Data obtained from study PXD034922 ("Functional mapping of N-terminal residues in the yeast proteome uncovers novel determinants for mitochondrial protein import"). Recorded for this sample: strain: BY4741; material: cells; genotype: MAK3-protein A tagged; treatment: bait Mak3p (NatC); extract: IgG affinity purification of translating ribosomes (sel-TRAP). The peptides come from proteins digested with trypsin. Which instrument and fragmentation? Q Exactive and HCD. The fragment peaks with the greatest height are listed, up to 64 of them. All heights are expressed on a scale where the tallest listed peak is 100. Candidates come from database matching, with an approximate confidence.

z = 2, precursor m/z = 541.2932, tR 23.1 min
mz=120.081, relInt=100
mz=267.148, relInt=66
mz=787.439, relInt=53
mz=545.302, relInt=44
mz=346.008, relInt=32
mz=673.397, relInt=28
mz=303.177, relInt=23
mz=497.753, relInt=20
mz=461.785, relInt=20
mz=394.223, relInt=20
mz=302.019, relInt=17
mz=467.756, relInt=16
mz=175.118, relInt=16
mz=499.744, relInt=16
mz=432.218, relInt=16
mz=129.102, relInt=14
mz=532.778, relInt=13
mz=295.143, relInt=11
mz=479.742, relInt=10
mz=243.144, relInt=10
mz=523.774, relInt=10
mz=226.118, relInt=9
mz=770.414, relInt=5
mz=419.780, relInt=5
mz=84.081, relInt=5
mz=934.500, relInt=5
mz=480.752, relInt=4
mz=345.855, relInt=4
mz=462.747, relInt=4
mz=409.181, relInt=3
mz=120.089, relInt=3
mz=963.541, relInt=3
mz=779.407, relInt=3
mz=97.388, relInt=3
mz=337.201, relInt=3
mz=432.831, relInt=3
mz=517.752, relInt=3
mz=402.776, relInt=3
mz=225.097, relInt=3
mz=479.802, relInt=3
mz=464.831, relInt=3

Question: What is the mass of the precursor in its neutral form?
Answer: 1080.572 Da, which is the difference m/z − 1.00728 multiplied by 2.

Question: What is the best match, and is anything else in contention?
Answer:
- FFNKLEQR (99%)

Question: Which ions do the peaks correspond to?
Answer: 120.08 -> F immonium, 267.15 -> a2, 787.44 -> y6, 545.30 -> y4, 673.40 -> y5, 303.18 -> y2, 394.22 -> y6^2, 467.76 -> y7^2, 175.12 -> y1, 432.22 -> y3, 532.78 -> precursor-NH3^2, 295.14 -> b2, 243.14 -> internal NK, 770.41 -> y6-NH3, 84.08 -> K-NH3 immonium, 934.50 -> y7, 409.18 -> b3, 779.41 -> b6, 337.20 -> y5^2

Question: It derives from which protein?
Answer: N-alpha-acetyltransferase 35, NatC auxiliary subunit (MAK10, Q02197), residues 326 to 333.